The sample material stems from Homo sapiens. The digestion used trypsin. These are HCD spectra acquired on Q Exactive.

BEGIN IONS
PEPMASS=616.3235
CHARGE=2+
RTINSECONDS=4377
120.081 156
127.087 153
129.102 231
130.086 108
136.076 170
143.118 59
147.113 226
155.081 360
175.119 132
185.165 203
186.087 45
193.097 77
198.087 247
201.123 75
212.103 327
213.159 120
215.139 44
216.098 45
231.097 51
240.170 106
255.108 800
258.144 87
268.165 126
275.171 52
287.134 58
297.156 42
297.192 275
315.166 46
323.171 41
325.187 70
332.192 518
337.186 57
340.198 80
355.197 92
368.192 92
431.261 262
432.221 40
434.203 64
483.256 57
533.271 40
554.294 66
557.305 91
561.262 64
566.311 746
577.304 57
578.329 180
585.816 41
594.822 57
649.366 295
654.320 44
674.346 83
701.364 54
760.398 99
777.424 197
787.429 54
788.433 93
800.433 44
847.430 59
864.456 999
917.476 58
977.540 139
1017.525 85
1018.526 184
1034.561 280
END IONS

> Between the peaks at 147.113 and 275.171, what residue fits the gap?
Observed difference: 128.058. Matching residue: glutamine (Q). Residue mass: 128.059.

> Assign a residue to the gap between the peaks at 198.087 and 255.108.
Taking the difference yields 57.021, in agreement with glycine (G), residue mass 57.021.

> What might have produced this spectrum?
[Carbamyl]-GPGLSQAFVGQK (confidence 85%)

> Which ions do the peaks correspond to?
* 147.11 = y1
* 275.17 = y2
* 332.19 = y3
* 431.26 = y4
* 578.33 = y5
* 649.37 = y6
* 325.19 = y6 2+
* 777.42 = y7
* 864.46 = y8
* 977.54 = y9
* 1034.56 = y10
* 566.31 = y11 2+
* 198.09 = b2
* 255.11 = b3
* 368.19 = b4
* 654.32 = b7
* 129.10 = y1-H2O
* 130.09 = y1-NH3
* 258.14 = y2-NH3
* 315.17 = y3-NH3
* 760.40 = y7-NH3
* 847.43 = y8-NH3
* 557.31 = y11-H2O 2+
* 340.20 = a4
* 127.09 = internal-PG-CO
* 155.08 = internal-PG
* 186.09 = internal-GQ
* 201.12 = internal-LS
* 216.10 = internal-SQ
* 268.17 = internal-PGL
* 287.13 = internal-SQA
* 355.20 = internal-PGLS
* 432.22 = internal-FVGQ
* 434.20 = internal-SQAF
* 483.26 = internal-PGLSQ
* 554.29 = internal-PGLSQA
* 120.08 = imm. F

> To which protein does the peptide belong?
Filamin-C (FLNC, Q14315), residues 2642 to 2653.

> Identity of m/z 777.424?
The signal at m/z 777.424 corresponds to y7, namely the last 7 residues (QAFVGQK), charge 1+.

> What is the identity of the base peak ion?
m/z 864.456 represents y8, namely the last 8 residues (SQAFVGQK), charge 1+.